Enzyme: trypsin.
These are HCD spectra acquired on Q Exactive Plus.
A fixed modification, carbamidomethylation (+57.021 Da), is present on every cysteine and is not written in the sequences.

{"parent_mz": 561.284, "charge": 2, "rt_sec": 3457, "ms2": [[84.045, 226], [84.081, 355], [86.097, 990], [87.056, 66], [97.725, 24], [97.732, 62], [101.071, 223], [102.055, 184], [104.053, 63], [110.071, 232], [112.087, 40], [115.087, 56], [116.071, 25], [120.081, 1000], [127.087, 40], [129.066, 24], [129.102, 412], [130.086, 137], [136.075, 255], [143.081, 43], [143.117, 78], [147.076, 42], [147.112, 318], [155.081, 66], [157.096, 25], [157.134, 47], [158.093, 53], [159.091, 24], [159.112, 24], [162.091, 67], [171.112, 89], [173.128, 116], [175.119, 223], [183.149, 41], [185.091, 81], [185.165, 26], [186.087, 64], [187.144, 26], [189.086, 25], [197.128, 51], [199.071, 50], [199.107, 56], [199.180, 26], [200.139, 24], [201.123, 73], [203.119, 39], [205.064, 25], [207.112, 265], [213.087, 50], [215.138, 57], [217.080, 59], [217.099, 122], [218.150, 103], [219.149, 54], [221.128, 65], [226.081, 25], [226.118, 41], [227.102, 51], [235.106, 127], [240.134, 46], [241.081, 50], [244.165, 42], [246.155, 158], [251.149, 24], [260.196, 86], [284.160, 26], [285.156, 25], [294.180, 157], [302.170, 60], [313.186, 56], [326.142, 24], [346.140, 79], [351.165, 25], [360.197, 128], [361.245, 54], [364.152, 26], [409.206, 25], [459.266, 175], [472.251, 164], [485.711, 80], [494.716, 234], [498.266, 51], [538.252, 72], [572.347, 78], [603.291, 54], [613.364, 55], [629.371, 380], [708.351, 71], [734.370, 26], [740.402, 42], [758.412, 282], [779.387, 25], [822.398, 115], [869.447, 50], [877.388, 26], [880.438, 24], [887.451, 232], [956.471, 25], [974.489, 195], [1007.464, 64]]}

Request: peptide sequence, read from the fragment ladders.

A precursor at m/z 561.284 with charge 2+ means a neutral mass of 1120.553 Da.

The y ladder begins at 19.018 (water plus a proton) and is read from the C-terminus:
y1 175.119: +156.101 = R
y2 246.155: +71.036 = A
y3 360.197: +114.042 = N
y4 459.266: +99.069 = V
y5 572.347: +113.081 = L/I
y6 629.371: +57.024 = G
y7 758.412: +129.041 = E
y8 887.451: +129.039 = E
y9 974.489: +87.038 = S
MH+ - last y ion: 147.07 = F

b series, reading in from the N-terminus, initial value a proton (1.007):
b2 235.106: +234.099 = a gap that may be A + Y, or F + S, or H + P (this step gives no order)
b3 364.152: +129.046 = E

The matching sequence is FSEEGLVNAR, which has a calculated mass of 1120.551 Da. The masses do not tell L from I, so that choice is not read from the ladders.

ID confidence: very strong, 99%
Assignments: E-H2O immonium 84.045, L/I immonium 86.097, N immonium 87.056, E immonium 102.055, R-NH3 immonium 112.087, F immonium 120.081, int GL-CO 143.117, y1-NH3 158.093, int GL 171.112, y1 175.119, int NA 186.087, int SE-CO 189.086, int SE-H2O 199.071, a2 207.112, int SE 217.080, b2-H2O 217.099, b2 235.106, y2 246.155, int VNA 285.156, b3-H2O 346.140, y3 360.197, b3 364.152, y4 459.266, y5 572.347, y6 629.371, y7-H2O 740.402, y7 758.412, y8-H2O 869.447, y8 887.451, y9-H2O 956.471, y9 974.489